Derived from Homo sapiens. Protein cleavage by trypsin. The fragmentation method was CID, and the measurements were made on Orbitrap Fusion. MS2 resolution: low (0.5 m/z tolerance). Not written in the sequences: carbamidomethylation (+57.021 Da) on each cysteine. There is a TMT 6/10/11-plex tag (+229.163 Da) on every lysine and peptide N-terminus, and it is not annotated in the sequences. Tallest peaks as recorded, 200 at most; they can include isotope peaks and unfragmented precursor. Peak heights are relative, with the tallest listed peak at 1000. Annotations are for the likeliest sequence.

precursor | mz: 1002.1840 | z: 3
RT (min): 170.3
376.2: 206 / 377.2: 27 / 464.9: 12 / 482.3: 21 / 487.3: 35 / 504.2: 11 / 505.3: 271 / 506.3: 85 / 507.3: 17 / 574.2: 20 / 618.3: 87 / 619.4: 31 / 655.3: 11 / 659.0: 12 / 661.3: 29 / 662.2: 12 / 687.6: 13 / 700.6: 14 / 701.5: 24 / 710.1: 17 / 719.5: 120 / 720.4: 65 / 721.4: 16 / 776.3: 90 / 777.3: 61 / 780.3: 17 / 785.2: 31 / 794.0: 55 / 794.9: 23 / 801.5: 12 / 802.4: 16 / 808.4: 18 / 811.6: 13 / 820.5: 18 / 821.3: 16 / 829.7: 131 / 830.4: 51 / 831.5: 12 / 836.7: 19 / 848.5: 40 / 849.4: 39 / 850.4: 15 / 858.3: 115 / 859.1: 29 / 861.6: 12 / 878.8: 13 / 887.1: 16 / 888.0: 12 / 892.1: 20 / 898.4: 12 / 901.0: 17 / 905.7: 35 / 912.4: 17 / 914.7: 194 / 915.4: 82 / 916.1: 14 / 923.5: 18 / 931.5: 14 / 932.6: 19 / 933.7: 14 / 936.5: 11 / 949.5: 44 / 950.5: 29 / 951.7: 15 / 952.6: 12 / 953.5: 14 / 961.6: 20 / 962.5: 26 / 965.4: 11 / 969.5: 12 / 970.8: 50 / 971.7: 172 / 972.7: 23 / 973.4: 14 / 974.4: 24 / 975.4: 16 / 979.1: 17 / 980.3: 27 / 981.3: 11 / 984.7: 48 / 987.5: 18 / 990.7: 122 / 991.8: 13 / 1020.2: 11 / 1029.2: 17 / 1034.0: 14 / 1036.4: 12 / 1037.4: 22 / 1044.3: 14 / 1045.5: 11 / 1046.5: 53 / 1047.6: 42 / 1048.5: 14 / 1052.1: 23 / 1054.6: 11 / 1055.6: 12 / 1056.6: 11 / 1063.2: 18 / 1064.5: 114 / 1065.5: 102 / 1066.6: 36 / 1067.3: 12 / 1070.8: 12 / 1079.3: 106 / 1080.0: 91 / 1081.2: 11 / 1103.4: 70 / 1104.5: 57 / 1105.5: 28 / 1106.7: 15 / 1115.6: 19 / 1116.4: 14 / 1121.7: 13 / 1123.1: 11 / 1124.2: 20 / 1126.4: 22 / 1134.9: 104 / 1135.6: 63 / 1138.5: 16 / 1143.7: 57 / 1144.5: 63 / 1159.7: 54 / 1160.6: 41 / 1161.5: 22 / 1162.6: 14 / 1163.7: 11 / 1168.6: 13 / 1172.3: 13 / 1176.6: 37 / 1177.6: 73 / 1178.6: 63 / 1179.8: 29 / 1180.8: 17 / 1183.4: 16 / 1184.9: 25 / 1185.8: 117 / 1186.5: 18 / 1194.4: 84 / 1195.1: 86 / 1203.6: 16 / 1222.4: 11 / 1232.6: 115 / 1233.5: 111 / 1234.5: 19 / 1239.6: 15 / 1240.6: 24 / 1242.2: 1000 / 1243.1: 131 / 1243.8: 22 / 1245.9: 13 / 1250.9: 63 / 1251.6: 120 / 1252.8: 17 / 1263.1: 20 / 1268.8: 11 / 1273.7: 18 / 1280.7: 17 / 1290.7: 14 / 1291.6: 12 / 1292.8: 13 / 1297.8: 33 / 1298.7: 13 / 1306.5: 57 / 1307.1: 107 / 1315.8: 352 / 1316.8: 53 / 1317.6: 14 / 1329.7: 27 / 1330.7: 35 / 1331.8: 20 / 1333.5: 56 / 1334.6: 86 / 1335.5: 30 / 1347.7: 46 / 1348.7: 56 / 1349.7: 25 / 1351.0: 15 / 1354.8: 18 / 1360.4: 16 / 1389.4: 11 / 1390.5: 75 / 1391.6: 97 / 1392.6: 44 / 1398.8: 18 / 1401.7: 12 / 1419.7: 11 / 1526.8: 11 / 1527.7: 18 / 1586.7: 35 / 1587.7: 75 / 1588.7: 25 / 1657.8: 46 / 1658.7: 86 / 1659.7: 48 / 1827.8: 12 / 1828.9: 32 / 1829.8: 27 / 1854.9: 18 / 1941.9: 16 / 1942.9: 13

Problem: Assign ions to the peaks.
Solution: 376.2 is y1 +K, 505.3 is y2 +E, 618.3 is y3 +L, 719.5 is y4 +T, 848.5 is y5 +E, 949.5 is y6 +T, 1064.5 is y7 +D, 1177.6 is y8 +L, 1347.7 is y10 +GI, 574.2 is b3 +ASW, 661.3 is b4 +S, 776.3 is b5 +D, 974.4 is b7 +PT, 1103.4 is b8 +E, 1232.6 is b9 +E, 1333.5 is b10 +T, 1390.5 is b11 +G, 1586.7 is b13 +PV, 794.0 is b13^2, 1657.8 is b14 +A, 829.7 is b14^2, 858.3 is b15^2 +G, 914.7 is b16^2 +I, 1079.3 is b19^2 +LDT, 1194.4 is b21^2 +ET, 487.3 is y2-H2O, 1046.5 is y7-H2O, 1329.7 is y10-H2O, 1330.7 is y10-NH3, 377.2 is y1 M+1, 506.3 is y2 M+1, 619.4 is y3 M+1, 662.2 is b4 M+1, 720.4 is y4 M+1, 950.5 is y6 M+1, 975.4 is b7 M+1, 1104.5 is b8 M+1, 1178.6 is y8 M+1, 1233.5 is b9 M+1, 1331.8 is y10-NH3 M+1

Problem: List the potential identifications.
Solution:
1) ASWSDPTEETGPVAGILDTETLEK, confident

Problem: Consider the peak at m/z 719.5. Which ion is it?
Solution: The signal at m/z 719.5 corresponds to y4, namely the last 4 residues (TLEK), charge 1+.

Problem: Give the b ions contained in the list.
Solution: b3, b4, b5, b7, b8, b9, b10, b11, b13, b14, b15, b16, b19 and b21.

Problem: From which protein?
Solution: Plectin (PLEC, Q15149), residues 4405 to 4428.

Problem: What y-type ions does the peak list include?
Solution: y1, y2, y3, y4, y5, y6, y7, y8 and y10.